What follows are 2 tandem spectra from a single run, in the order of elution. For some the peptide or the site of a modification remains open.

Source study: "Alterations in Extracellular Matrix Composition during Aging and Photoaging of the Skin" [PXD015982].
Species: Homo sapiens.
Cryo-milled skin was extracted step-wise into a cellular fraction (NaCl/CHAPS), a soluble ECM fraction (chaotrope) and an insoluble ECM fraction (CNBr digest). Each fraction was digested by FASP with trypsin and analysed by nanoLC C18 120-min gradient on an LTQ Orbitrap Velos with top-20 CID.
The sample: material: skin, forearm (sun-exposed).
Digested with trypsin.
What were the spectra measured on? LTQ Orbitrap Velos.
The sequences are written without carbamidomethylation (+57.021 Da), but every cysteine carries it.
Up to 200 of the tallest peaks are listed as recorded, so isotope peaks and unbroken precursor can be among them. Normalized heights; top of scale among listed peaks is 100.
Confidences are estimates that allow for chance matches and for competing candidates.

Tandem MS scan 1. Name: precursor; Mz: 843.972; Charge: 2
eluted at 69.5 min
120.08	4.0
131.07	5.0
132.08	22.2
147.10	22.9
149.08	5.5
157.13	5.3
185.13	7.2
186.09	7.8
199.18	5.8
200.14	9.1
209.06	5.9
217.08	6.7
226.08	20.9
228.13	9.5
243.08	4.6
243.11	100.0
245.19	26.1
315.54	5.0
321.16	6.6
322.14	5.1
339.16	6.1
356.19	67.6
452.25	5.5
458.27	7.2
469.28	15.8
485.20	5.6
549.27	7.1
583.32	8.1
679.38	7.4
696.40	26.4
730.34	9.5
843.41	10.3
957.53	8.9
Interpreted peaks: none
Possible sequences: no peptide assigned

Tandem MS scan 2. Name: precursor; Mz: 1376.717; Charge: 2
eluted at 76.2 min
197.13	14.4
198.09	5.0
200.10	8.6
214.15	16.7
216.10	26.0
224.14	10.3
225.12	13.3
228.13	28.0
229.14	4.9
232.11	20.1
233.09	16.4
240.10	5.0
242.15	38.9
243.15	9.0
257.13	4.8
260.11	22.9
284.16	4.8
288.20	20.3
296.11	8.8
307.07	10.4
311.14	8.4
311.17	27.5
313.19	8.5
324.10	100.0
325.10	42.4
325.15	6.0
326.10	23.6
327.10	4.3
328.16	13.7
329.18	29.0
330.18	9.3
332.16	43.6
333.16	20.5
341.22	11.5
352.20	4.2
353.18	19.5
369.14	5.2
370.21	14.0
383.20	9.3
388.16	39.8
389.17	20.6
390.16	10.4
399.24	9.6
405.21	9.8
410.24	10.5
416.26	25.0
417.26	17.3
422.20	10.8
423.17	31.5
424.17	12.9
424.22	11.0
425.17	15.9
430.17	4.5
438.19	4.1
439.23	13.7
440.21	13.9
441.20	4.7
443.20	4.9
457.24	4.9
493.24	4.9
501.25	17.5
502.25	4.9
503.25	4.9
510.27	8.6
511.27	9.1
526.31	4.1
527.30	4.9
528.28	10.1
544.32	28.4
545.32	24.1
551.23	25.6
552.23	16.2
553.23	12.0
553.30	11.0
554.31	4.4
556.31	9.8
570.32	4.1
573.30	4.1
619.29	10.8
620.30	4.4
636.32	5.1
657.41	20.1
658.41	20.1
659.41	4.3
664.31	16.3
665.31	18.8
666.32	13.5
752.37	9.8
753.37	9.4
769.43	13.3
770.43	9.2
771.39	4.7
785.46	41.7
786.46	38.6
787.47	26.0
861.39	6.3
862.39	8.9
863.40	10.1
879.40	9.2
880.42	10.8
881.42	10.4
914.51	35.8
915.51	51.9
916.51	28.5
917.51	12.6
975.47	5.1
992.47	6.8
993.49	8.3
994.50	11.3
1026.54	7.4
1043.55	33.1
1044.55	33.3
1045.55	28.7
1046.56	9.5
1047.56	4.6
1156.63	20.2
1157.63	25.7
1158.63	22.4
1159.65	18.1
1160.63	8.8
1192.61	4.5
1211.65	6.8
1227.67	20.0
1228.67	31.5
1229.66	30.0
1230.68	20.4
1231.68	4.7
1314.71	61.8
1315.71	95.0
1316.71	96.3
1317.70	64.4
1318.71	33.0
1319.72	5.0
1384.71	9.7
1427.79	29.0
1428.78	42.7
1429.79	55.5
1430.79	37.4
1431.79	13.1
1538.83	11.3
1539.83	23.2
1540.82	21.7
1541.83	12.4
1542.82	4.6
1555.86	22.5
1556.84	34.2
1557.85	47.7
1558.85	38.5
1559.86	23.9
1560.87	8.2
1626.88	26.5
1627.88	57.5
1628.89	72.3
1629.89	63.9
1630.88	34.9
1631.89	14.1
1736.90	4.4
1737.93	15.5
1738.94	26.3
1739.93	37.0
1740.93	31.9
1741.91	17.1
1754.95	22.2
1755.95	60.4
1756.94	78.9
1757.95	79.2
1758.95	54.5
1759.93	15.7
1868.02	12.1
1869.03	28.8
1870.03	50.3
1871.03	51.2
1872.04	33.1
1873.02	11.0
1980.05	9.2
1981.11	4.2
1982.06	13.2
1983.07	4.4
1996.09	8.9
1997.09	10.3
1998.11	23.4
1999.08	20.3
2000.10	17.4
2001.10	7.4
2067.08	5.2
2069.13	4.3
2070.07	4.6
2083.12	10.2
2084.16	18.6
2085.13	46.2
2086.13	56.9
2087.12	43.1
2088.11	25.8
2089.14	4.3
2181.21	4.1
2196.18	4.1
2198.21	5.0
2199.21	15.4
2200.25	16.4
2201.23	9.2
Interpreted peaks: none
Possible sequences: unassigned